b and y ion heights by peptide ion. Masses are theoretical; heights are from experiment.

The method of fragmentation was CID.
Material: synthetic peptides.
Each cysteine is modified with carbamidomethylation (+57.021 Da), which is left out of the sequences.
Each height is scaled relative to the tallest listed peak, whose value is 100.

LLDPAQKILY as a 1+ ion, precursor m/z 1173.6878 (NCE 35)
[408.2493,1] y3
[510.2922,3] b5
[536.3442,6] y4
[638.3508,19] b6
[664.4028,4] y5
[735.4399,2] y6
[766.4457,27] b7
[832.4927,71] y7
[879.5298,94] b8
[947.5197,7] y8
[992.6139,100] b9

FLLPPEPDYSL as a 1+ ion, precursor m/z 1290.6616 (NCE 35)
[594.2770,3] y5
[697.3920,4] b6
[820.3723,2] y7
[917.4251,100] y8
[1030.5092,10] y9
[1072.5350,4] b9
[1159.5670,6] b10

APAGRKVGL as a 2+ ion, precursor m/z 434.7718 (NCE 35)
[169.0972,5] b2
[189.1234,2] y2
[240.1343,2] b3
[288.1918,1] y3
[291.1795,1] b6 2+
[340.7137,21] b7 2+
[350.7269,11] y7 2+
[369.2245,11] b8 2+
[399.2532,100] y8 2+
[416.2867,4] y4
[453.2568,1] b5
[581.3518,6] b6
[629.4093,9] y6
[680.4202,4] b7
[700.4464,21] y7
[797.4992,2] y8

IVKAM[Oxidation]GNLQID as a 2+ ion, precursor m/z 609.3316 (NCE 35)
[213.1598,7] b2
[247.1288,23] y2
[341.2547,5] b3
[375.1874,8] y3
[412.2918,6] b4
[422.2415,2] b8 2+
[486.2708,48] b9 2+
[488.2715,9] y4
[503.2553,6] y9 2+
[542.8128,100] b10 2+
[552.7896,7] y10 2+
[559.3272,25] b5
[602.3144,1] y5
[616.3487,2] b6
[659.3359,10] y6
[730.3916,11] b7
[806.3713,6] y7
[843.4757,23] b8
[877.4084,24] y8
[971.5342,77] b9
[1005.5034,44] y9

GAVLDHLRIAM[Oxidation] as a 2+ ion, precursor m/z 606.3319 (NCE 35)
[228.1343,23] b3
[237.0903,13] y2
[297.1557,1] b6 2+
[341.2183,11] b4
[350.1744,9] y3
[353.6978,3] b7 2+
[378.7129,24] y6 2+
[431.7483,54] b8 2+
[436.2263,17] y7 2+
[456.2453,13] b5
[488.2903,57] b9 2+
[492.7684,81] y8 2+
[506.2755,73] y4
[523.8089,100] b10 2+
[542.3026,73] y9 2+
[577.8212,11] y10 2+
[593.3042,27] b6
[619.3596,56] y5
[706.3882,51] b7
[756.4185,89] y6
[862.4894,29] b8
[871.4454,96] y7
[975.5734,24] b9
[984.5295,36] y8
[1046.6106,26] b10
[1083.5979,3] y9